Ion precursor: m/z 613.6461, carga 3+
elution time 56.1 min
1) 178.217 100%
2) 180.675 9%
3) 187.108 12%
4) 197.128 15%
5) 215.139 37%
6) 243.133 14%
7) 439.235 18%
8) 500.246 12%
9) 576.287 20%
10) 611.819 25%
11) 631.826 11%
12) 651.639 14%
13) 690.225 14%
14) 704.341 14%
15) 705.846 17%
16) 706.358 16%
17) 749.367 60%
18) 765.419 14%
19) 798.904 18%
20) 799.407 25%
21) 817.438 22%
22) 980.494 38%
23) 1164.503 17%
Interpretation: EIVSGMK[GG]YIQHTYR, secure
Elemental formula: C81H127N23O24S
Mass error: +1.1 ppm
Intensity explained: 59%
Cleavages seen: 9 of 13
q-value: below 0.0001
Protein: Rho GDP-dissociation inhibitor 1 (ARHGDIA, P52565)
Species: Homo sapiens
Order taken from the database: E1-I2, G5-M6, T12-R14
Matched peaks: y3 = 439.235; y4 = 576.287; y5 = 704.341; y6 = 817.438; y7 = 980.494; y8^2 = 611.819; y10^2 = 705.846; y11^2 = 749.367; y12^2 = 798.904; b2 = 243.133; y6-H2O = 799.407; a2 = 215.139; int. VS = 187.108

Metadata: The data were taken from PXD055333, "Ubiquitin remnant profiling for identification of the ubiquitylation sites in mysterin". The sample comes from Homo sapiens. The sample: strain: HEK293T; material: cells; genotype: mysterin RING finger and RZ finger mutant (H4014N/H4509A) overexpression; extract: K-ε-GG ubiquitin remnant peptide enrichment. Protein cleavage by trypsin. Instrument and fragmentation method: Orbitrap Fusion Lumos, HCD.